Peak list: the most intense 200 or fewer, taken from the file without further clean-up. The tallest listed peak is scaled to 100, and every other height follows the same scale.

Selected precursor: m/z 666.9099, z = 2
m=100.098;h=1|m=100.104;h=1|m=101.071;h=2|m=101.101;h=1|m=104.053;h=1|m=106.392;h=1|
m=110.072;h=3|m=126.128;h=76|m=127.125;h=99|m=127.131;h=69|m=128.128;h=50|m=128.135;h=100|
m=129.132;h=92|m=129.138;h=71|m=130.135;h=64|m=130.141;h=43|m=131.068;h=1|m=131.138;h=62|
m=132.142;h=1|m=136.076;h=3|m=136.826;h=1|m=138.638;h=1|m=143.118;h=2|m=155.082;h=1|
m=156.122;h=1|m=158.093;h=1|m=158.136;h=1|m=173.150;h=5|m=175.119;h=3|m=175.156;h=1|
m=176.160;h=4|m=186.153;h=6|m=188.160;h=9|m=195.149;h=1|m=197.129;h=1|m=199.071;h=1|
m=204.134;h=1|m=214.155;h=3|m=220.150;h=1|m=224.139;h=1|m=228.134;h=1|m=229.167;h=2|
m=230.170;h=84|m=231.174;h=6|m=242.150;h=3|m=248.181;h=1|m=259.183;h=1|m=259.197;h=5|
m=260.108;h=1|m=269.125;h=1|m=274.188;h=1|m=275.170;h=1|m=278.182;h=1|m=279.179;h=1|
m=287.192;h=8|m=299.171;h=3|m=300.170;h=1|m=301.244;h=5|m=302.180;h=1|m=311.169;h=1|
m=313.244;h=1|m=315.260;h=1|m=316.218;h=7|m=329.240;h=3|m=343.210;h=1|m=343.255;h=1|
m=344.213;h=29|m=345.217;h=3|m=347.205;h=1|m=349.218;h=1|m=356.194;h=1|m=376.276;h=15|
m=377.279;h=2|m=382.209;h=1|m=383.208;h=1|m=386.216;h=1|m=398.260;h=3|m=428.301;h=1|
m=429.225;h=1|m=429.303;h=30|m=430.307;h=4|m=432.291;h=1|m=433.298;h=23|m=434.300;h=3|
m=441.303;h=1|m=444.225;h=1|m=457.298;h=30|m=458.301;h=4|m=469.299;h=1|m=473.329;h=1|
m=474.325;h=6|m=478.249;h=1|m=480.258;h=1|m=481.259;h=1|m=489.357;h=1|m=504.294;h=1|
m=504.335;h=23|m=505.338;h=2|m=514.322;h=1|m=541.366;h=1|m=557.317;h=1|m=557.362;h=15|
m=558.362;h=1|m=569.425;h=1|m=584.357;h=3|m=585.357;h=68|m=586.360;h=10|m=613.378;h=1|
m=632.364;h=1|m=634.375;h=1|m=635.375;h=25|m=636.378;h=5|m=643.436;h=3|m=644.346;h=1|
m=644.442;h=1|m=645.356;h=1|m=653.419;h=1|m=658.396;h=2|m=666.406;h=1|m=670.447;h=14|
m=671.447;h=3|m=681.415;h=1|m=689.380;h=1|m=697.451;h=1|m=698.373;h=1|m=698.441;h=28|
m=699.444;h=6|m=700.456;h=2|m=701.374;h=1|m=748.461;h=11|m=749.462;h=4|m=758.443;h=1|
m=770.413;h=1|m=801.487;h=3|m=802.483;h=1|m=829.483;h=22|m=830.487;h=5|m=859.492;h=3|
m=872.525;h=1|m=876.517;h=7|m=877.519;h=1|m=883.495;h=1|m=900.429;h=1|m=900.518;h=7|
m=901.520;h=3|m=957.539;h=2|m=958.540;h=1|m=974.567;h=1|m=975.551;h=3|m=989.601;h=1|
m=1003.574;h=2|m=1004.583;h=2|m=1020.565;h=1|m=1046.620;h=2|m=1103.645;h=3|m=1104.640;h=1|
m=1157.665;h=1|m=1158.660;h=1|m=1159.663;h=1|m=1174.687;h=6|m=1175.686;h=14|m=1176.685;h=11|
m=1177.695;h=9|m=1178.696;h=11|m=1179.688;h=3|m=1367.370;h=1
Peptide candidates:
1. [+229.1629]-GGIQIMAGK[+229.1629] (confidence 0.99)
Mods: a TMT 6/10/11-plex tag on the N-terminus and a TMT 6/10/11-plex tag on K9
Chemical formula: C53[13C]8H107N13[15N]2O15S
Share of listed intensity explained: 87%
Backbone bonds with an ion: 8 of 8
Source protein: Titin (Ttn, A2ASS6)
Neutral mass: 1331.805 Da
Stretches of unproven order: none
Matched peaks: 101.071 imm. Q | 104.053 imm. M | 126.128 reporter | 127.125 reporter | 127.131 reporter | 128.128 reporter | 128.135 reporter | 129.132 reporter | 129.138 reporter | 130.135 reporter | 130.141 reporter | 131.138 reporter | 132.142 reporter+i | 214.155 int IQ-CO | 230.170 whole tag | 231.174 whole tag+i | 242.150 int IQ | 259.197 a1 | 260.108 int MAG | 287.192 b1 | 299.171 int GIQ | 316.218 a2 | 344.213 b2 | 345.217 b2+i | 376.276 y1 | 377.279 y1+i | 429.303 a3 | 430.307 a3+i | 433.298 y2 | 434.300 y2+i | 444.225 int QIMA | 457.298 b3 | 458.301 b3+i | 504.335 y3 | 505.338 y3+i | 557.362 a4 | 558.362 a4+i | 585.357 b4 | 586.360 b4+i | 635.375 y4 | 636.378 y4+i | 658.396 precursor-NH3(2+) | 670.447 a5 | 671.447 a5+i | 681.415 b5-NH3 | 698.441 b5 | 699.444 b5+i | 748.461 y5 | 749.462 y5+i | 801.487 a6 | 802.483 a6+i | 829.483 b6 | 830.487 b6+i | 859.492 y6-NH3 | 872.525 a7 | 876.517 y6 | 877.519 y6+i | 883.495 b7-NH3 | 900.518 b7 | 901.520 b7+i | 957.539 b8 | 958.540 b8+i | 989.601 y7 | 1046.620 y8

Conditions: The sample under study is from Mus musculus. Experimental condition: material: skeletal muscle. The peptides result from digestion with trypsin. Spectra from Q Exactive HF.